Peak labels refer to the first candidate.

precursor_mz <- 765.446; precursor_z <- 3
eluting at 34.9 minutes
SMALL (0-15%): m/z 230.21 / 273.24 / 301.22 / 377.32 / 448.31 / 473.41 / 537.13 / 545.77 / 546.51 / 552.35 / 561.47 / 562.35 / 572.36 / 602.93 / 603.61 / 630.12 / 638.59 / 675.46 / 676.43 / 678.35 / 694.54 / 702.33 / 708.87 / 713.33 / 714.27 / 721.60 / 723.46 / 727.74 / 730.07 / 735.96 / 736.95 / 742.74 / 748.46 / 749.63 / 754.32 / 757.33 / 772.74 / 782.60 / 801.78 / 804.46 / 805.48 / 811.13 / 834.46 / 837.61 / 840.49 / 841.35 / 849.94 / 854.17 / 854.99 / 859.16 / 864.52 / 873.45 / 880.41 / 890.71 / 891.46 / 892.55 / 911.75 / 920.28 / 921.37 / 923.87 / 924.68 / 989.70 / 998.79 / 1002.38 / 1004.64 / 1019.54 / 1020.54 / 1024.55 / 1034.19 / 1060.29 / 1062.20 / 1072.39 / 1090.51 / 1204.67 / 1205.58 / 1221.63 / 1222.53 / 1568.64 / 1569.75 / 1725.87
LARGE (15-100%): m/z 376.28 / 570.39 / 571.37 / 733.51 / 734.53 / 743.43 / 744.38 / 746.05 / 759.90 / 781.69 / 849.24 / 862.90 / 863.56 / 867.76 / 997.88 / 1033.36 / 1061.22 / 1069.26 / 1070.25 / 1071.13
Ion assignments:
mz,ion
273.24,a1
301.22,b1
376.28,y1
377.32,y1 isotope
448.31,b2
473.41,y2
552.35,y3-H2O
561.47,b3
570.39,y3
571.37,y3 isotope
602.93,b9^2 or y6^2
638.59,y7^2
675.46,b4
733.51,y4
734.53,y4 isotope
746.05,y9^2
781.69,b10^2
804.46,b5
805.48,b5 isotope
862.90,b11^2
867.76,y11^2
873.45,b6-H2O
891.46,b6
911.75,b12^2
997.88,y13^2
1019.54,b7
1020.54,b7 isotope
1090.51,b8
Rank 1: (+229.16)-AFLNESQANK(+229.16)YPPK(+229.16) (near certain, 99%)
Intensity explained: 39% | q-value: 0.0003 | Residues the ladder does not order: N9-K10

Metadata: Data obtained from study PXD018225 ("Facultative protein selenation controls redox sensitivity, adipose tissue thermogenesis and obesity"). The sample was prepared from Mus musculus. Proteolysis: trypsin. Instrument used: LTQ Orbitrap Velos. Fragmentation used: CID. Fragment tolerance: 0.5 m/z.